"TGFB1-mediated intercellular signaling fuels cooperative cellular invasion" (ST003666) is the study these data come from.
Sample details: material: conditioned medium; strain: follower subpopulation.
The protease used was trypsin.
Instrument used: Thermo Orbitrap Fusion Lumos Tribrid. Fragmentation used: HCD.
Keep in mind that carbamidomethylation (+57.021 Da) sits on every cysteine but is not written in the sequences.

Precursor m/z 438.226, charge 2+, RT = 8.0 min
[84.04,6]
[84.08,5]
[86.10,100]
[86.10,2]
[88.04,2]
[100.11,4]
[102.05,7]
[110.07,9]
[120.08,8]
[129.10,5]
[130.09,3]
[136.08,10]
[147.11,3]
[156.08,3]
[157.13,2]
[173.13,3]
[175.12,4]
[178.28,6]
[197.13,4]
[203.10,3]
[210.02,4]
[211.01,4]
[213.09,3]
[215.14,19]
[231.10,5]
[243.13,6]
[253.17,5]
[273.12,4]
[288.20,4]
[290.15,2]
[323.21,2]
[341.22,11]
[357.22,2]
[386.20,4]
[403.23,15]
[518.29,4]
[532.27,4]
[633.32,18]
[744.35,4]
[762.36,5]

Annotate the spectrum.
84.04 = Imm-E-18, 86.10 = Imm-L/I, 88.04 = Imm-D, 102.05 = Imm-E, 203.10 = int. ET-28, 213.09 = int. ET-18, 215.14 = a2, 231.10 = int. ET, 243.13 = b2, 273.12 = y2-17, 290.15 = y2, 386.20 = y3-17, 403.23 = y3, 532.27 = y4, 633.32 = y5, 744.35 = y6-18, 762.36 = y6

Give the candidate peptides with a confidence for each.
IETELRD, very high

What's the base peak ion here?
m/z 86.10 is due to Imm-L/I, that is, the immonium ion of leucine or isoleucine.